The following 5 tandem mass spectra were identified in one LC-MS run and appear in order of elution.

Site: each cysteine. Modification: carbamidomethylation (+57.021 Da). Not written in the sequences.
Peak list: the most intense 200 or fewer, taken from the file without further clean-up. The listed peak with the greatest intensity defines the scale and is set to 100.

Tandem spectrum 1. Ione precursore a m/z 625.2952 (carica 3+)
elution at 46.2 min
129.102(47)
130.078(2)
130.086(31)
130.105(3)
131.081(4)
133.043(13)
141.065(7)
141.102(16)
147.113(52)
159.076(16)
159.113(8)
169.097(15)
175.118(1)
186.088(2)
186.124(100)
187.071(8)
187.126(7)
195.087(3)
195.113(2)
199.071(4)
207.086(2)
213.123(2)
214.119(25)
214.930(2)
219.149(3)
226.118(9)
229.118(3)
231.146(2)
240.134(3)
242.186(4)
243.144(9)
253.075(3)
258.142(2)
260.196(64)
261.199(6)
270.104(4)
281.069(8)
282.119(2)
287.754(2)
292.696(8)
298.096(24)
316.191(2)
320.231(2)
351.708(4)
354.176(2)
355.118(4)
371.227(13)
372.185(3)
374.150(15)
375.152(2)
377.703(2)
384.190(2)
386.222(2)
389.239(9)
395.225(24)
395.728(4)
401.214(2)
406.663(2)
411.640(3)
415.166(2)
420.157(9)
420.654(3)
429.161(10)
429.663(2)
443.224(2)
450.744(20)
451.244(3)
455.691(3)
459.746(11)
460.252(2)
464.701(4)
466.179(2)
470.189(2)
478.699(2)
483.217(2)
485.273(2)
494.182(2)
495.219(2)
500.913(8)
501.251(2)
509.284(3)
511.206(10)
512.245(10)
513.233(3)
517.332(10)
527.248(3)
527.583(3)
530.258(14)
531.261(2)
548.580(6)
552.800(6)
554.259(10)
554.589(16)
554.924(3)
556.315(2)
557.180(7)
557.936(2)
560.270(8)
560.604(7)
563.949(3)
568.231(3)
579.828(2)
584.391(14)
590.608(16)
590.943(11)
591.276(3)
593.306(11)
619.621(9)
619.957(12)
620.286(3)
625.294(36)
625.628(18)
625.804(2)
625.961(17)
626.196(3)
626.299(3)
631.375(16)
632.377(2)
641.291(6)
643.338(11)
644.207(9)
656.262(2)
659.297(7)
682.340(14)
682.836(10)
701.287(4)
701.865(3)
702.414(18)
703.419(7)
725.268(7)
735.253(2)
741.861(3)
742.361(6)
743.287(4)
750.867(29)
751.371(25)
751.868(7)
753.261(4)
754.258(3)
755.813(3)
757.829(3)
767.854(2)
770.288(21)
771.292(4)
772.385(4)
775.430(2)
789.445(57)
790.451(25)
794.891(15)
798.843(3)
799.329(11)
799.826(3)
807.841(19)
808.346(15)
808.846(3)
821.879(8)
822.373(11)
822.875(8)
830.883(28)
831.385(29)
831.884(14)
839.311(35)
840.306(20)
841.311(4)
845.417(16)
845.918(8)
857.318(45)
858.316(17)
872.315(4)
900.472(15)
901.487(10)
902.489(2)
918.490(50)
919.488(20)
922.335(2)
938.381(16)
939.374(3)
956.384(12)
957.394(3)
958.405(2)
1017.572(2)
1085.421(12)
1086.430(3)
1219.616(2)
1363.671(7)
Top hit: NVCHGSDSVESANKEIK - 99%
Mods: only the fixed ones | Precursor mass error: +0.1 ppm | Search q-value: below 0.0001 | Protein match: Nucleoside diphosphate kinase (TRIADDRAFT_49508, B3S5J6) | Order not shown by the fragments: N1-V2
Fragment assignments:
* 147.11 = y1 +K
* 260.20 = y2 +I
* 389.24 = y3 +E
* 517.33 = y4 +K
* 631.38 = y5 +N
* 316.19 = y5 2+
* 702.41 = y6 +A
* 351.71 = y6 2+
* 789.45 = y7 +S
* 395.23 = y7 2+
* 918.49 = y8 +E
* 459.75 = y8 2+
* 509.28 = y9 2+ +V
* 552.80 = y10 2+ +S
* 1219.62 = y11 +D
* 1363.67 = y13 +GS
* 682.34 = y13 2+
* 750.87 = y14 2+ +H
* 500.91 = y14 3+
* 830.88 = y15 2+ +C
* 554.26 = y15 3+
* 214.12 = b2 +NV
* 374.15 = b3 +C
* 511.21 = b4 +H
* 568.23 = b5 +G
* 770.29 = b7 +SD
* 857.32 = b8 +S
* 429.16 = b8 2+
* 956.38 = b9 +V
* 478.70 = b9 2+
* 1085.42 = b10 +E
* 807.84 = b15 2+
* 129.10 = y1-H2O
* 130.09 = y1-NH3
* 242.19 = y2-H2O
* 371.23 = y3-H2O
* 386.22 = y7-H2O 2+
* 900.47 = y8-H2O
* 450.74 = y8-H2O 2+
* 741.86 = y14-H2O 2+
* 742.36 = y14-NH3 2+
* 821.88 = y15-H2O 2+
* 822.37 = y15-NH3 2+
* 494.18 = b4-NH3
* 753.26 = b7-NH3
* 839.31 = b8-H2O
* 420.16 = b8-H2O 2+
* 938.38 = b9-H2O
* 470.19 = b9-NH3 2+
* 798.84 = b15-H2O 2+
* 799.33 = b15-NH3 2+
* 186.12 = a2
* 619.62 = precursor-NH3 3+
* 625.29 = precursor 3+
* 131.08 = internal SA-CO
* 141.07 = internal SA-H2O
* 159.08 = internal SA
* 186.09 = internal AN
* 195.09 = internal HG
* 229.12 = internal VE
* 240.13 = internal KE-H2O
* 243.14 = internal NK
* 258.14 = internal KE
* 270.10 = internal CH-CO
* 282.12 = internal HGS
* 298.10 = internal CH
* 354.18 = internal NKE-H2O
* 355.12 = internal CHG
* 372.19 = internal NKE
* 401.21 = internal SANK
* 443.22 = internal ANKE
* 485.27 = internal NKEI
* 133.04 = Imm-C(cam)
* 130.11 = y1-H2O isotope
* 187.13 = a2 isotope
* 261.20 = y2 isotope
* 375.15 = b3 isotope
* 395.73 = y7 2+ isotope
* 429.66 = b8 2+ isotope
* 451.24 = y8-H2O 2+ isotope
* 460.25 = y8 2+ isotope
* 501.25 = y14 3+ isotope
* 554.59 = y15 3+ isotope
* 554.92 = y15 3+ 2nd isotope
* 619.96 = precursor-NH3 3+ isotope
* 620.29 = precursor-NH3 3+ 2nd isotope
* 625.63 = precursor 3+ isotope
* 625.96 = precursor 3+ 2nd isotope
* 626.30 = precursor 3+ 3rd isotope
* 632.38 = y5 isotope
* 682.84 = y13 2+ isotope
* 703.42 = y6 isotope
* 751.37 = y14 2+ isotope
* 751.87 = y14 2+ 2nd isotope
* 754.26 = b7-NH3 isotope
* 771.29 = b7 isotope
* 790.45 = y7 isotope
* 799.83 = b15-NH3 2+ isotope
* 808.35 = b15 2+ isotope
* 808.85 = b15 2+ 2nd isotope
* 822.88 = y15-NH3 2+ isotope
* 831.39 = y15 2+ isotope
* 831.88 = y15 2+ 2nd isotope
* 858.32 = b8 isotope
* 919.49 = y8 isotope
* 957.39 = b9 isotope
* 958.41 = b9 2nd isotope
* 1086.43 = b10 isotope

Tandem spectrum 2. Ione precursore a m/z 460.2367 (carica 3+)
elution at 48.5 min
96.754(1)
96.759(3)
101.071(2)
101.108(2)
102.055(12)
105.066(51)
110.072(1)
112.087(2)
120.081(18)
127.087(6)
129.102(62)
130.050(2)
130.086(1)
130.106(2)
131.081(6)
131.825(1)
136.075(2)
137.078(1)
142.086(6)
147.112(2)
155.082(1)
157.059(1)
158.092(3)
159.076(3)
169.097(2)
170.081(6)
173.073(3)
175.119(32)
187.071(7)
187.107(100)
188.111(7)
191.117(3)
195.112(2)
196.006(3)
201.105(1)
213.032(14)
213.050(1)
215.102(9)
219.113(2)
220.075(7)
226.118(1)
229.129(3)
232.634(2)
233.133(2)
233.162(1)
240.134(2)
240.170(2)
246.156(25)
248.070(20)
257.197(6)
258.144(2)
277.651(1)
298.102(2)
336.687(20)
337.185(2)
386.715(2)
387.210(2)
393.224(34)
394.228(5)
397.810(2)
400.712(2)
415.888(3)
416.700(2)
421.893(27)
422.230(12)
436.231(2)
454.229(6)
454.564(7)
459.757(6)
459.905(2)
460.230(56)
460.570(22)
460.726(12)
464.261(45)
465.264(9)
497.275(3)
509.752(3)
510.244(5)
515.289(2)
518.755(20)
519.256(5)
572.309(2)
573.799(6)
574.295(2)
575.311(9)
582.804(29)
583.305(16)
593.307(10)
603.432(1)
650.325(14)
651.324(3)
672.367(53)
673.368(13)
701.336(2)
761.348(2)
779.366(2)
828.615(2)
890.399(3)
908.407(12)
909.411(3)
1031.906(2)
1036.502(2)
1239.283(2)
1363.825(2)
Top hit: DVKKEEGEAFAR - 99%
Mods: none | Precursor mass error: -0.4 ppm | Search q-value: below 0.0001 | Protein match: Ras-related protein Rab-2A (TRIADDRAFT_30079, B3S6V0) | Order not shown by the fragments: none
Fragment assignments:
* 175.12 = y1 +R
* 246.16 = y2 +A
* 393.22 = y3 +F
* 464.26 = y4 +A
* 232.63 = y4 2+
* 593.31 = y5 +E
* 650.33 = y6 +G
* 779.37 = y7 +E
* 908.41 = y8 +E
* 1036.50 = y9 +K
* 518.76 = y9 2+
* 582.80 = y10 2+ +K
* 421.89 = y11 3+ +V
* 215.10 = b2 +DV
* 158.09 = y1-NH3
* 229.13 = y2-NH3
* 890.40 = y8-H2O
* 509.75 = y9-H2O 2+
* 510.24 = y9-NH3 2+
* 573.80 = y10-H2O 2+
* 187.11 = a2
* 454.23 = precursor-H2O 3+
* 454.56 = precursor-NH3 3+
* 159.08 = internal EG-CO
* 187.07 = internal EG
* 191.12 = internal AF-CO
* 219.11 = internal AF
* 240.13 = internal KE-H2O
* 257.20 = internal KK
* 258.14 = internal KE
* 101.11 = Imm-K
* 102.06 = Imm-E
* 112.09 = Imm-R-NH3
* 120.08 = Imm-F
* 188.11 = a2 isotope
* 394.23 = y3 isotope
* 422.23 = y11 3+ isotope
* 465.26 = y4 isotope
* 519.26 = y9 2+ isotope
* 583.31 = y10 2+ isotope
* 651.32 = y6 isotope
* 909.41 = y8 isotope

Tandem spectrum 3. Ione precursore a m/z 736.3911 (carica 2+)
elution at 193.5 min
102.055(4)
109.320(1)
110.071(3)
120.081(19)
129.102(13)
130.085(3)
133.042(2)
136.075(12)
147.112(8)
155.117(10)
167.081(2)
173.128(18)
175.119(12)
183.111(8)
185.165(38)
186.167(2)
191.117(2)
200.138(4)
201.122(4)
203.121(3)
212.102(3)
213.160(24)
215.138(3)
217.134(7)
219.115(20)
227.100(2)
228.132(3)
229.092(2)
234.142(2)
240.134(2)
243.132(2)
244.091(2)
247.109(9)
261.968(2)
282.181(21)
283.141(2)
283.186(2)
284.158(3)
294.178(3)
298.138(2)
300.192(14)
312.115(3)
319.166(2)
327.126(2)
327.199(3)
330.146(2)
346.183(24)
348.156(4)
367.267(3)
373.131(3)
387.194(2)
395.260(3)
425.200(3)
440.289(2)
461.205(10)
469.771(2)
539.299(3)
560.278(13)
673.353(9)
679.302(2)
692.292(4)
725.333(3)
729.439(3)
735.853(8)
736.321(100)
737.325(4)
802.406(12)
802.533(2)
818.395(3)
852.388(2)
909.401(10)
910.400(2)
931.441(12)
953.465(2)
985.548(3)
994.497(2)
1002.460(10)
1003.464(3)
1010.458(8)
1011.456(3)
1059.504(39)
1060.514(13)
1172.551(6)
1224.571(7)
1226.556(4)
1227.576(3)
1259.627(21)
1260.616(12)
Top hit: LVSIGAEEIVDGNR - 99%
Mods: none | Precursor mass error: -0.1 ppm | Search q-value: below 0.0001 | Protein match: Alpha-actinin (TRIADDRAFT_37811, B3S0V2) | Order not shown by the fragments: L1-V2, G5-A6, G12-N13
Fragment assignments:
* 175.12 = y1 +R
* 346.18 = y3 +GN
* 461.21 = y4 +D
* 560.28 = y5 +V
* 673.35 = y6 +I
* 802.41 = y7 +E
* 931.44 = y8 +E
* 1059.50 = y10 +GA
* 1259.63 = y12 +SI
* 213.16 = b2 +LV
* 300.19 = b3 +S
* 282.18 = b3-H2O
* 395.26 = b4-H2O
* 185.17 = a2
* 173.13 = internal SI-CO
* 183.11 = internal SI-H2O
* 201.12 = internal SI
* 215.14 = internal EI-CO
* 243.13 = internal EI
* 102.06 = Imm-E
* 186.17 = a2 isotope
* 283.19 = b3-H2O isotope
* 1060.51 = y10 isotope

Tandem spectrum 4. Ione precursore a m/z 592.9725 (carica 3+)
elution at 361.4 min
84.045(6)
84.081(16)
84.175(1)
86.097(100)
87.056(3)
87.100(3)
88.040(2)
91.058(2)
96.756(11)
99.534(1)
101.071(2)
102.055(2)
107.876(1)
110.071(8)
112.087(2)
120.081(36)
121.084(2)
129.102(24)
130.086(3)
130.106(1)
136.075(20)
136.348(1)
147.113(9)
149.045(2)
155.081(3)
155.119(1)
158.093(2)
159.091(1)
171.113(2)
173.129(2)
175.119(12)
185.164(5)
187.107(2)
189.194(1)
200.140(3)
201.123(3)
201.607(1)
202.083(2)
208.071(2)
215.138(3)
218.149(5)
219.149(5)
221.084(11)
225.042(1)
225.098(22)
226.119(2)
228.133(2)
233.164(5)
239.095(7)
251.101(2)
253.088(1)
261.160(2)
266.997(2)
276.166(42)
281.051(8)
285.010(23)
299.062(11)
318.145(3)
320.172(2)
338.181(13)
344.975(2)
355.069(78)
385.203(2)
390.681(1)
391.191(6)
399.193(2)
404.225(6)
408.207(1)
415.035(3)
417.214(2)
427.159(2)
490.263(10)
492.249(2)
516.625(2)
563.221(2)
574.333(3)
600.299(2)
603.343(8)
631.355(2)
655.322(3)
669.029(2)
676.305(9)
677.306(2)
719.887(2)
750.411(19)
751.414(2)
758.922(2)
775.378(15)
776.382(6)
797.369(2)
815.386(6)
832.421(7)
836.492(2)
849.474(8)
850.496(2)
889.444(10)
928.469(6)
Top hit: HFDYLVIGGGSGGLASAR - 99%
Mods: none | Precursor mass error: +0.1 ppm | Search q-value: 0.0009 | Protein match: Glutathione reductase (TRIADDRAFT_52087, B3RLQ8) | Order not shown by the fragments: H1-Y4, G9-S11, G13-L14, A15-A17
Fragment assignments:
* 175.12 = y1 +R
* 404.23 = y4 +ASA
* 574.33 = y6 +GL
* 631.36 = y7 +G
* 832.42 = y10 +GGS
* 889.44 = y11 +G
* 563.22 = b4
* 676.31 = b5 +L
* 775.38 = b6 +V
* 158.09 = y1-NH3
* 815.39 = y10-NH3
* 408.21 = y10-NH3 2+
* 202.08 = internal GGS
* 228.13 = internal IGG
* 86.10 = Imm-L/I
* 88.04 = Imm-D
* 110.07 = Imm-H
* 112.09 = Imm-R-NH3
* 120.08 = Imm-F
* 136.08 = Imm-Y
* 87.10 = Imm-L/I isotope
* 121.08 = Imm-F isotope
* 677.31 = b5 isotope
* 776.38 = b6 isotope

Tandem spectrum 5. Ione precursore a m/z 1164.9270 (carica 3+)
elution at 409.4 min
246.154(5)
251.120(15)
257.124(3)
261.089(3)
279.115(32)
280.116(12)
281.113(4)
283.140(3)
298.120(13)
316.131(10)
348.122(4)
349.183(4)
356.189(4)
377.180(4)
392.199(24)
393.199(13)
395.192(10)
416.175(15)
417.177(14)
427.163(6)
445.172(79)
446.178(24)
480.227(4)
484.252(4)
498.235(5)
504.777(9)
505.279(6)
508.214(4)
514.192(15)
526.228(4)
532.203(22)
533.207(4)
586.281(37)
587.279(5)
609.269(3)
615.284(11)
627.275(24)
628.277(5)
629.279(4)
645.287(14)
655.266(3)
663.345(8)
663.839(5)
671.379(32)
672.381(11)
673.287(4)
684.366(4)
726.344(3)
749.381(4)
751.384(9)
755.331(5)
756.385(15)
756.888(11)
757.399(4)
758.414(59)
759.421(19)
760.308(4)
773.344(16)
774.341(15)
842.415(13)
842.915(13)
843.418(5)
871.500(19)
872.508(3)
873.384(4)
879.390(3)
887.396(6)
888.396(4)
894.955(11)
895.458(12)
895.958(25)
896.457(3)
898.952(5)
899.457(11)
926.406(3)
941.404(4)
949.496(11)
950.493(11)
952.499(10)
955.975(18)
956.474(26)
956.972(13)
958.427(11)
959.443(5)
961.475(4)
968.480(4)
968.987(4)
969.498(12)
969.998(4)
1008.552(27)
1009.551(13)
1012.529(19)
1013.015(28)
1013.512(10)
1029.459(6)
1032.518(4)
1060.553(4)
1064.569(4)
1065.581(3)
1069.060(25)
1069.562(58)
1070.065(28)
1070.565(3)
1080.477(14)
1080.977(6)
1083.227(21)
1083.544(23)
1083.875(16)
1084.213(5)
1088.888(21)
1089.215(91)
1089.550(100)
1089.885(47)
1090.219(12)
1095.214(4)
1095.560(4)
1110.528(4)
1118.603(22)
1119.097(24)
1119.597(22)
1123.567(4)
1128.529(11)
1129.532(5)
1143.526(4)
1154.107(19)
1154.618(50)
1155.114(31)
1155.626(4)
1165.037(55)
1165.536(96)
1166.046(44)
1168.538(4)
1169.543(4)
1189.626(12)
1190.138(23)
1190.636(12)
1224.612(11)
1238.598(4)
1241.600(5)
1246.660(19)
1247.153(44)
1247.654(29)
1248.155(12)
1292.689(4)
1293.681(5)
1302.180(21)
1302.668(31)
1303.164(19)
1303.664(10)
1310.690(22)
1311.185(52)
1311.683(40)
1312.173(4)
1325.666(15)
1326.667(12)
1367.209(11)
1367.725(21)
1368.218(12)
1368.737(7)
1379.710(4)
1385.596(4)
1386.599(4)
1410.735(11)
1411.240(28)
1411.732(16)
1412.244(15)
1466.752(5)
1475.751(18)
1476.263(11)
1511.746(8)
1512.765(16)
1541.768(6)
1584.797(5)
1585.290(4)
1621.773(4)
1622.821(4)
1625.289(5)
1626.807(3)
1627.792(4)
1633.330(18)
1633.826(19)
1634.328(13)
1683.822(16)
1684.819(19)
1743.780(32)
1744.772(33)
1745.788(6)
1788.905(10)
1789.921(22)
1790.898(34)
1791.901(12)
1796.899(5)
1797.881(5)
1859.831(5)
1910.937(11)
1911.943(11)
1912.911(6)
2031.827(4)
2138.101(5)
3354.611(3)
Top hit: EVPSMESIQNAAVLLNLGDSVTTDHISPAGSIAR - 99%
Mods: none | Precursor mass error: +0.7 ppm | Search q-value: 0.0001 | Protein match: Cytoplasmic aconitate hydratase (TRIADDRAFT_63287, B3RTH5) | Order not shown by the fragments: E1-V2, P3-E6, S20-V21, P28-I32, A33-R34
Fragment assignments:
* 246.15 = y2 +AR
* 671.38 = y7
* 758.41 = y8 +S
* 871.50 = y9 +I
* 1008.55 = y10 +H
* 504.78 = y10 2+
* 1123.57 = y11 +D
* 1224.61 = y12 +T
* 1325.67 = y13 +T
* 663.35 = y13 2+
* 1511.75 = y15 +SV
* 756.39 = y15 2+
* 1626.81 = y16 +D
* 1683.82 = y17 +G
* 842.42 = y17 2+
* 1796.90 = y18 +L
* 898.95 = y18 2+
* 1910.94 = y19 +N
* 955.98 = y19 2+
* 1012.53 = y20 2+ +L
* 1069.06 = y21 2+ +L
* 1118.60 = y22 2+ +V
* 1154.11 = y23 2+ +A
* 1189.63 = y24 2+ +A
* 1246.66 = y25 2+ +N
* 1310.69 = y26 2+ +Q
* 1367.21 = y27 2+ +I
* 1410.74 = y28 2+ +S
* 1088.89 = y32 3+
* 673.29 = b6
* 760.31 = b7 +S
* 873.38 = b8 +I
* 1060.55 = y21-NH3 2+
* 1302.18 = y26-NH3 2+
* 1466.75 = y29-NH3 2+
* 395.19 = b4-H2O
* 526.23 = b5-H2O
* 655.27 = b6-H2O
* 1168.54 = b11-H2O
* 645.29 = a6
* 257.12 = internal NAA
* 298.12 = internal PSM-H2O
* 316.13 = internal PSM
* 348.12 = internal SME
* 356.19 = internal IQN
* 445.17 = internal PSME
* 532.20 = internal PSMES
* 446.18 = internal PSME isotope
* 505.28 = y10 2+ isotope
* 533.21 = internal PSMES isotope
* 672.38 = y7 isotope
* 756.89 = y15 2+ isotope
* 759.42 = y8 isotope
* 842.92 = y17 2+ isotope
* 843.42 = y17 2+ 2nd isotope
* 872.51 = y9 isotope
* 956.47 = y19 2+ isotope
* 956.97 = y19 2+ 2nd isotope
* 1009.55 = y10 isotope
* 1069.56 = y21 2+ isotope
* 1070.07 = y21 2+ 2nd isotope
* 1070.57 = y21 2+ 3rd isotope
* 1119.10 = y22 2+ isotope
* 1119.60 = y22 2+ 2nd isotope
* 1154.62 = y23 2+ isotope
* 1155.11 = y23 2+ 2nd isotope
* 1169.54 = b11-H2O isotope
* 1247.15 = y25 2+ isotope
* 1247.65 = y25 2+ 2nd isotope
* 1248.16 = y25 2+ 3rd isotope
* 1311.19 = y26 2+ isotope
* 1311.68 = y26 2+ 2nd isotope
* 1326.67 = y13 isotope
* 1411.24 = y28 2+ isotope
* 1411.73 = y28 2+ 2nd isotope
* 1412.24 = y28 2+ 3rd isotope
* 1684.82 = y17 isotope
* 1911.94 = y19 isotope

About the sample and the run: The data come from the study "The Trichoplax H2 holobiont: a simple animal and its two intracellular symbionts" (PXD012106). Organism(s): Trichoplax sp. H2. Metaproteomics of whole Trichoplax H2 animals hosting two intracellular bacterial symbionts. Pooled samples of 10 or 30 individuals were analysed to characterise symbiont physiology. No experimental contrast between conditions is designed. Sample details: material: whole animals. The sample was digested using trypsin. The instrument in this experiment was Q Exactive; ions were fragmented by HCD.